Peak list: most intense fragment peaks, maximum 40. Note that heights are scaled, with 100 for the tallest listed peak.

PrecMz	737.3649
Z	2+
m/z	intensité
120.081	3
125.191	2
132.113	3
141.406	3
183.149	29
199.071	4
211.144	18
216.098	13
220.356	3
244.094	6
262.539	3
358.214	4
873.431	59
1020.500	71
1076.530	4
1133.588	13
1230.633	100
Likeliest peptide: DQPLEEVNFPGTK [90%]
Chemical formula: C65H100N16O23
Calculated mass: 1472.7147 Da
Bonds covered: 3 of 12
Order not fixed by the main ion series: D1-Q2, E5-K13
Annotated peaks: y(11) (1230.633), y(9) (1020.500), y(8)-H2O (873.431), int PL-CO (183.149), int PL (211.144), a(2) (216.098), y(10) (1133.588), b(2) (244.094), imm(F) (120.081)

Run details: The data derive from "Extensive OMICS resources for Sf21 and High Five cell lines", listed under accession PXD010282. Species listed for the study: Spodoptera frugiperda and Trichoplusia ni. Proteins were proteolysed with trypsin. Multiply charged fragments may be listed at their singly charged m/z, since the data were charge-deconvoluted.